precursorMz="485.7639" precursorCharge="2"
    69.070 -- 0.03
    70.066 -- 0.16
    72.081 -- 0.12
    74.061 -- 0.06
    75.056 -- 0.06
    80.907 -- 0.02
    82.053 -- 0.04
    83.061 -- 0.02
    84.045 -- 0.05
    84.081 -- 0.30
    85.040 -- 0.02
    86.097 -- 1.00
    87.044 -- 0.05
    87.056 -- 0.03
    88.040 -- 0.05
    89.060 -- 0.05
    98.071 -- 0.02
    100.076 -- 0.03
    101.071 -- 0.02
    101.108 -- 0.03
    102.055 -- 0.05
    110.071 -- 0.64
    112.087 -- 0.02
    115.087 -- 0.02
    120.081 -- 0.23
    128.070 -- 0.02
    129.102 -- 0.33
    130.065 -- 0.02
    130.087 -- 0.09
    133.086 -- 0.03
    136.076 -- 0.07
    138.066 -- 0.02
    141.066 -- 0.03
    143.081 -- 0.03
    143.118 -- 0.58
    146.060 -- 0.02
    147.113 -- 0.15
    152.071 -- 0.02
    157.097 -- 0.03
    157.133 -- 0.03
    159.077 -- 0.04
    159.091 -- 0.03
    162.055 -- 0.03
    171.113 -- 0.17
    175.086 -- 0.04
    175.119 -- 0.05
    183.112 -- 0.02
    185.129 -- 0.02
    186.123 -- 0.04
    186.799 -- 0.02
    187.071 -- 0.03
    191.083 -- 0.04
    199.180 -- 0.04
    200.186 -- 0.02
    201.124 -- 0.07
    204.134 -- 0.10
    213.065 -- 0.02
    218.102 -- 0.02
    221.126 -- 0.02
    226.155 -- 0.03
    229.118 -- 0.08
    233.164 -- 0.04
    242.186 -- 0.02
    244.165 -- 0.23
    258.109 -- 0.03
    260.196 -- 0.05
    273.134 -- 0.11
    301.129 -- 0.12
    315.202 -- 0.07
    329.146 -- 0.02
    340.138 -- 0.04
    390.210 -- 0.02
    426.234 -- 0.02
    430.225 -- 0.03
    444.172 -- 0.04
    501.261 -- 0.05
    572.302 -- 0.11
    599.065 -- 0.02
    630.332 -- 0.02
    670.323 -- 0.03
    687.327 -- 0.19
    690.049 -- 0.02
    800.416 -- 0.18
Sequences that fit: {"GILDAADAPK": "very strong"}
Modifications: none
Elemental formula: C42H71N11O15
Theoretical neutral mass: 969.5131 Da
Error: +0.1 ppm
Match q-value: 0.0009
Protein: M18 family aminopeptidase (HMP0721_0845, E6MFT4)
Location: 282-291
Protein's organism: Pseudoramibacter alactolyticus
Measured neutral mass: 969.513 Da
Explained peaks:
y1	147.113
y2	244.165
y3	315.202
y4	430.225
y5	501.261
y6	572.302
y7	687.327
y8	800.416
b2	171.113
y1-H2O	129.102
y1-NH3	130.087
y2-H2O	226.155
a2	143.118
int. AA-CO	115.087
int. AA	143.081
int. DA-CO	159.077
int. DA	187.071
int. LD-CO	201.124
int. LD	229.118
int. DAA	258.109
int. AADA	329.146
P immonium	70.066
K-NH3 immonium	84.081
L/I immonium	86.097
D immonium	88.040
K immonium	101.108

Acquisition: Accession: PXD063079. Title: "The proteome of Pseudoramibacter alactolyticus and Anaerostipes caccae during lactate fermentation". Species in the dataset: Anaerostipes caccae and Pseudoramibacter alactolyticus. The sample: material: cells; time: mid-exponential phase. The digestion used trypsin. Instrument = Q Exactive; fragmentation = HCD.